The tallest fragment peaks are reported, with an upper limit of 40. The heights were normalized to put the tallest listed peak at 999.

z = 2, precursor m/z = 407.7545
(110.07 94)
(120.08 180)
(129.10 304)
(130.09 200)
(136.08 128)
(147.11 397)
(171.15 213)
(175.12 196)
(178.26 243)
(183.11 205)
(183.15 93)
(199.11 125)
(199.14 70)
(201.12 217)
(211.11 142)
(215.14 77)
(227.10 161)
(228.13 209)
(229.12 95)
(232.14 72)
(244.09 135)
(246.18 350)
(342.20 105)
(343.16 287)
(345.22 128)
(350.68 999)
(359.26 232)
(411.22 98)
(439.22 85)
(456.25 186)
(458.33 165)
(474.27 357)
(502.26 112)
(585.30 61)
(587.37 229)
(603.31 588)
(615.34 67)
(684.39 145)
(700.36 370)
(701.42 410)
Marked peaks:
147.11	y1
246.18	y2
359.26	y3
458.33	y4
587.37	y5
701.42	y6
228.13	b2
456.25	b4
129.10	y1-H2O
130.09	y1-NH3
684.39	y6-NH3
211.11	b2-NH3
439.22	b4-NH3
342.20	int(EVI)
343.16	int(NEV)
Proposed peptide: LNEVIVK
Assignment confidence: about even
Close rivals: LNEVLVK - about even
The I/L forms fit the peaks equally well.
Observed mass: 813.494 Da
Probable second peptide in the scan: LPEELGR/2 at m/z 407.23, with y1 175.12, y2 232.14, y3 345.22, y4 474.27, y5 603.31, y6 700.36

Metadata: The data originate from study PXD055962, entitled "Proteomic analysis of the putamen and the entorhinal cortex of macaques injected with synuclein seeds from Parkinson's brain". Recorded for this sample: organism: Papio (baboon). Digestion was done with trypsin. Instrument: Orbitrap Fusion Lumos; fragmentation: HCD.